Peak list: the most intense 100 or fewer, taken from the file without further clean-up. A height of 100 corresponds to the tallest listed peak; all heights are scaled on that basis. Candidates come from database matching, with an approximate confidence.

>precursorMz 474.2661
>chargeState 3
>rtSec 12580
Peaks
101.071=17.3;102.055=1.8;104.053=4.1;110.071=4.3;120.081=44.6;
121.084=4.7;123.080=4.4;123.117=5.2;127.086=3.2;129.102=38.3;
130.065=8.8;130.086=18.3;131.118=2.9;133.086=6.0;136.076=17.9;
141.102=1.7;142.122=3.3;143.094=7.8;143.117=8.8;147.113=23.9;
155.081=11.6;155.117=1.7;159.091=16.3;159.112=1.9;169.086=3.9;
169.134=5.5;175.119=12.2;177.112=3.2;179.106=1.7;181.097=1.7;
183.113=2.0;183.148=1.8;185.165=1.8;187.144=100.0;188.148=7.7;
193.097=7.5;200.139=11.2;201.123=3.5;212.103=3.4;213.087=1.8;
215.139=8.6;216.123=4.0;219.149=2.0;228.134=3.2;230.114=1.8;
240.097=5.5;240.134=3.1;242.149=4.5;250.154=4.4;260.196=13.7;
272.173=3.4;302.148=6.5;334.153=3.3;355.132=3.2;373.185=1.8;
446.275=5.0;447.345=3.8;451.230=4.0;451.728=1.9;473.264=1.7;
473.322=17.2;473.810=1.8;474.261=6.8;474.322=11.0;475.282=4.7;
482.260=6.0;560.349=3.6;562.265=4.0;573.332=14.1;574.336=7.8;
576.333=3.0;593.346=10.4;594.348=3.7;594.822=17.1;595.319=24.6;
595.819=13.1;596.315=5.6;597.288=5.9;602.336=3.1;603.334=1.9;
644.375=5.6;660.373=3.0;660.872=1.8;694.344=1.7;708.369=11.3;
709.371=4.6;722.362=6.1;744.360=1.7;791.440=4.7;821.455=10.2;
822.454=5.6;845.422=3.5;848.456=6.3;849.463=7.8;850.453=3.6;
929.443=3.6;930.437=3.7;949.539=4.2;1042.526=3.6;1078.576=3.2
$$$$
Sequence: TLQEKLDFWLK
ID confidence: confident
Formula: C68H105N15O18
Theoretical neutral mass: 1419.7762 Da
Precursor mass error: +0.2 ppm
Precursor neutral mass: 1419.776 Da
Labelled peaks: {"147.11": "y1", "260.20": "y2", "446.28": "y3", "593.35": "y4", "708.37": "y5", "821.46": "y6", "949.54": "y7", "1078.58": "y8", "660.37": "y10++", "215.14": "b2", "129.10": "y1-H2O", "130.09": "y1-NH3", "594.82": "y9-H2O++", "595.32": "y9-NH3++", "187.14": "a2", "242.15": "internal LQ", "334.15": "internal FW", "562.27": "internal LDFW", "101.07": "immonium Q", "102.06": "immonium E", "120.08": "immonium F", "159.09": "immonium W", "121.08": "immonium F isotope", "188.15": "a2 isotope", "594.35": "y4 isotope", "595.82": "y9-NH3++ isotope", "596.32": "y9-NH3++ 2nd isotope", "660.87": "y10++ isotope", "709.37": "y5 isotope", "822.45": "y6 isotope"}

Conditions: The biological material was derived from Homo sapiens. Sample conditions: material: ejaculated spermatozoa. For digestion, trypsin was used. The spectra were recorded with HCD fragmentation.